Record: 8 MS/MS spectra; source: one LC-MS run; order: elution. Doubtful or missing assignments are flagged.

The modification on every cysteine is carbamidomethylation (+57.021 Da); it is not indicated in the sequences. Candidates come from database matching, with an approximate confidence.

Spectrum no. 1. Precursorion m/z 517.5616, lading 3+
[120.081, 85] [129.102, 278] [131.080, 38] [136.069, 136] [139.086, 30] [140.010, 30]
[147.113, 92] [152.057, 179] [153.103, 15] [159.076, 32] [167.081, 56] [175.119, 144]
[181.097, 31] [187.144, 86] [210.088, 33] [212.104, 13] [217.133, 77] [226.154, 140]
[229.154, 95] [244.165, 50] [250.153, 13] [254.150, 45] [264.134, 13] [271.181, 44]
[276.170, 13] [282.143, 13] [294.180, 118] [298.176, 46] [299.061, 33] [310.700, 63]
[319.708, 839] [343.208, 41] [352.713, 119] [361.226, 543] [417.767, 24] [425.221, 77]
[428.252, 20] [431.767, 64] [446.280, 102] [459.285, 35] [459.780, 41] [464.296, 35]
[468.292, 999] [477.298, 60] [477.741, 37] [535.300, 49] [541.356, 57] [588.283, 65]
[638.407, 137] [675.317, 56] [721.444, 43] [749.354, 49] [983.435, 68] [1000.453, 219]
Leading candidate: ASS[Phospho]PKPNNSYMFK 85%
Assignments:
129.102 → y1-H2O
1000.453 → y8
294.180 → y2
147.113 → y1
120.081 → F immonium
425.221 → y3
983.435 → y8-NH3
588.283 → y4
675.317 → y5
131.080 → a2
159.076 → b2
276.170 → y2-H2O

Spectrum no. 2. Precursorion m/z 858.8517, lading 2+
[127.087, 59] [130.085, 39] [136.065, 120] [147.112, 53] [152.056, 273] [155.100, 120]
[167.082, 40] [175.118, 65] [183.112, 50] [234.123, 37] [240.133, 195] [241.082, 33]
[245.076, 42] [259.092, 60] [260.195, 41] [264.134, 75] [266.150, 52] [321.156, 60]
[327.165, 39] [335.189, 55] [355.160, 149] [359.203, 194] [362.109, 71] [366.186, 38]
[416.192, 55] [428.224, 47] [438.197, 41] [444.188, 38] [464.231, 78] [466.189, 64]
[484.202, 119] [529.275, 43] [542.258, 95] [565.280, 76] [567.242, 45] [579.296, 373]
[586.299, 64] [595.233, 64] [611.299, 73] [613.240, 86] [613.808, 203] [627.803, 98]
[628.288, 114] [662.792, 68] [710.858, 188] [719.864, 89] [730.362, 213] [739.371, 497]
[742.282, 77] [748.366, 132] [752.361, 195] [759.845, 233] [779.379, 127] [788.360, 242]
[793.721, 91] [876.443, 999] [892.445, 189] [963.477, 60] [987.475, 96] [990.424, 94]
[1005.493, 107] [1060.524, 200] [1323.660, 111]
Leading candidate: S[Phospho]LGDEEEPPAFESTK isolated at M+1 90%
Assignments:
876.443 → y8
240.133 → b3-H3PO4
355.160 → b4-H3PO4
779.379 → y7
484.202 → b5-H3PO4
1005.493 → y9
987.475 → y9-H2O
542.258 → int. PPAFE
613.240 → b6-H3PO4
464.231 → y4
742.282 → b7-H3PO4
611.299 → y5
335.189 → y3
147.112 → y1
266.150 → int. PPA
183.112 → b2-H3PO4
130.085 → y1-NH3

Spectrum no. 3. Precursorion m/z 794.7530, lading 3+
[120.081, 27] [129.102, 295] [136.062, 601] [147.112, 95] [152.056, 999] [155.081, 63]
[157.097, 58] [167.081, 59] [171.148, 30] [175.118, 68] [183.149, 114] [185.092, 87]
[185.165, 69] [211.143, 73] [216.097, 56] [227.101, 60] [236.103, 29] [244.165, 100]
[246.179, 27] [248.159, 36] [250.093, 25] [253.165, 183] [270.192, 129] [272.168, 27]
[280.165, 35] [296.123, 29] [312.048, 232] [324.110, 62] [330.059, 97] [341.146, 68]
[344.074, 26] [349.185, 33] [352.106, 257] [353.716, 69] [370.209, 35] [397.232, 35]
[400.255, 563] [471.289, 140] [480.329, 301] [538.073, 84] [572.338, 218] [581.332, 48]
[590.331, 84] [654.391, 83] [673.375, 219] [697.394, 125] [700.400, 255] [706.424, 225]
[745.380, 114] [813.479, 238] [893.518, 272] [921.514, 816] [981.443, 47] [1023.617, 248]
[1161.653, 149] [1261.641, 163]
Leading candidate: LRPLPESQPSSS[Phospho]PLLQTAPGVK 65% or LRPLPESQPSS[Phospho]SPLLQTAPGVK 20% or LRPLPESQPS[Phospho]SSPLLQTAPGVK 10%
Assignments for the leading candidate:
921.514 → b8
400.255 → y4
480.329 → b4
129.102 → y1-H2O
893.518 → a8
700.400 → y7
1023.617 → y10
813.479 → y8
706.424 → b6
572.338 → y6
253.165 → b2-NH3
1261.641 → b12-H3PO4
471.289 → y5
270.192 → b2
183.149 → int. PL-CO
147.112 → y1
185.092 → int. PS
211.143 → int. PL
353.716 → b6++
175.118 → b3-H2O++
155.081 → int. PG
227.101 → int. PE
167.081 → int. PS-H2O
157.097 → int. GV
216.097 → int. SQ
397.232 → b7++
246.179 → y2

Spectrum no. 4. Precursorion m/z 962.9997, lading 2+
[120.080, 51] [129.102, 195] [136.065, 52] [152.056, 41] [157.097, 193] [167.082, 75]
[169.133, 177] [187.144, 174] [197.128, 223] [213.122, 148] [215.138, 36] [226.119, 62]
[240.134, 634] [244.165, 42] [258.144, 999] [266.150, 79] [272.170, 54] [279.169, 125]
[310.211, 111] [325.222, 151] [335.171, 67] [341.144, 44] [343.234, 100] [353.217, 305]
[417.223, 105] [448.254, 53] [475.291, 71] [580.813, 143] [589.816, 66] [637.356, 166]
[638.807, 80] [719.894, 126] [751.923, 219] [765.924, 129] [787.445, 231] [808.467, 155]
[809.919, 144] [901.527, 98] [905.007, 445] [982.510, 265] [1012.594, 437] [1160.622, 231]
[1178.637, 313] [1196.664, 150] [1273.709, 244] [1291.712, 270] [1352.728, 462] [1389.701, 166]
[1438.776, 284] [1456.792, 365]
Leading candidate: GVTIPYRPKPSSS[Phospho]PVIF 75% or GVTIPYRPKPSS[Phospho]SPVIF 15% or GVTIPYRPKPS[Phospho]SSPVIF 5%
Assignments for the leading candidate:
258.144 → b3
240.134 → b3-H2O
1352.728 → b13-H3PO4
1012.594 → b9
1456.792 → y13-H3PO4
353.217 → b4-H2O
787.445 → b7
197.128 → int. PV
129.102 → a2
157.097 → b2
169.133 → int. PV-CO
187.144 → int. TI-CO
279.169 → y2
310.211 → int. PVI
417.223 → int. PYR
475.291 → y4
120.080 → F immonium
215.138 → int. TI

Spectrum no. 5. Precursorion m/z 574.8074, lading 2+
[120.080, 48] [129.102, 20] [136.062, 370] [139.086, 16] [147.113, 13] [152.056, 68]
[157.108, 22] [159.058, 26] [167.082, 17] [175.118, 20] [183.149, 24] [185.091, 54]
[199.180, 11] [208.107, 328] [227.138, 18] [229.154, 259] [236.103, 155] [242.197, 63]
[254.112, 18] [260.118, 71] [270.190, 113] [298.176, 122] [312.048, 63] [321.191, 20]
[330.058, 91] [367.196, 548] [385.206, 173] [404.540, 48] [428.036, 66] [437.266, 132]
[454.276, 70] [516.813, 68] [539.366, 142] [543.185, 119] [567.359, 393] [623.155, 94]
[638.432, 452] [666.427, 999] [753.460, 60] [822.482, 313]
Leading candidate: RIPSIVSS[Phospho]PL 99%
Assignments:
666.427 → b6
638.432 → a6
567.359 → b5
822.482 → b8-H3PO4
229.154 → y2
385.206 → y4-H3PO4
539.366 → a5
298.176 → y3-H3PO4
270.190 → b2
454.276 → b4
242.197 → a2
753.460 → b7
185.091 → int. PS
167.082 → int. PS-H2O

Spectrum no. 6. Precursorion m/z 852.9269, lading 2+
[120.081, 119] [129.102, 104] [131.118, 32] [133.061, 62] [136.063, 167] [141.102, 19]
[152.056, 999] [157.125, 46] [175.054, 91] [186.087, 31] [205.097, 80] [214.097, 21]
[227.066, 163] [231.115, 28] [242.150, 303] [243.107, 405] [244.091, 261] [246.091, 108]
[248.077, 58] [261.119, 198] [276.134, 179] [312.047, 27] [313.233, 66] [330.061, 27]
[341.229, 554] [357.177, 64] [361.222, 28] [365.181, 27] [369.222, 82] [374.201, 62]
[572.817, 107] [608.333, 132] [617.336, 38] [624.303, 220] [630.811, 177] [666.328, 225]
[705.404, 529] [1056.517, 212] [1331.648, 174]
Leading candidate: ALRPPTS[Phospho]PGVFGALQN 80% or ALRPPT[Phospho]SPGVFGALQN 10%
Assignments for the leading candidate:
341.229 → b3
705.404 → b7-H3PO4
243.107 → y2-H2O
242.150 → int. LQ
244.091 → y2-NH3
666.328 → b13++
1056.517 → b10
261.119 → y2
276.134 → int. FGA
630.811 → b12++
1331.648 → b13
120.081 → F immonium
205.097 → int. FG
313.233 → a3
357.177 → y3-NH3
133.061 → y1
374.201 → y3
617.336 → b13-H3PO4++

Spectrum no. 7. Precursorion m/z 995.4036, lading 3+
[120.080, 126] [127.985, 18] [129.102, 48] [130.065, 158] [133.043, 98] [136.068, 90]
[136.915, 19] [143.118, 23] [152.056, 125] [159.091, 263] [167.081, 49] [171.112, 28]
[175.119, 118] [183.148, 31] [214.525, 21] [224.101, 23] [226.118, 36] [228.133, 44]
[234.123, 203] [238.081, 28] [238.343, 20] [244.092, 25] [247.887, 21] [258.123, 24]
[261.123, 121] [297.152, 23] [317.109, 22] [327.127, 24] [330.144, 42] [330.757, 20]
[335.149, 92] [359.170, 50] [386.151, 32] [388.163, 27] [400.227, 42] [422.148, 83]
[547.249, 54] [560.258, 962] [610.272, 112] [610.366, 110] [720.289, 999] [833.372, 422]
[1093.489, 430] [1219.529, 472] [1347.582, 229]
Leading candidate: NFCGSCLNETWAVQGS[Phospho]PYLCPQCR 90%
Assignments:
720.289 → y5
560.258 → y4
1219.529 → y10-H3PO4
1093.489 → y8
833.372 → y6
159.091 → W immonium
1347.582 → y11-H3PO4
234.123 → a2
120.080 → F immonium
261.123 → int. PY
175.119 → y1
610.272 → y10-H3PO4++
133.043 → C(cam) immonium
335.149 → y2
422.148 → b3
547.249 → y8++
359.170 → int. TWA
228.133 → int. LN
226.118 → int. PQ
386.151 → int. CPQ
171.112 → int. AV
388.163 → int. CLN
244.092 → int. NE
258.123 → int. WA
143.118 → int. AV-CO

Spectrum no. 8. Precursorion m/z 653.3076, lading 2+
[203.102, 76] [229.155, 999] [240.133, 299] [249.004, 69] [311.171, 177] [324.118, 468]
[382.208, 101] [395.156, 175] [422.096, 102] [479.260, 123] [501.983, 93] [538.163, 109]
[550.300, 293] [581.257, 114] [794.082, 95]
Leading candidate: VPANPAS[Phospho]VSTVPS 35% or VPANPASVS[Phospho]TVPS 30% or VPANPASVST[Phospho]VPS 15%
Assignments for the leading candidate:
550.300 → b6
479.260 → b5
382.208 → b4
203.102 → y2

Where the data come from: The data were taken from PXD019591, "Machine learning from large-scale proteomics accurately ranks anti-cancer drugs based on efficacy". Sampled organism(s): Homo sapiens. Recorded for this sample: material: cancer cell line. Digestion enzyme: trypsin. The instrument was Q Exactive Plus.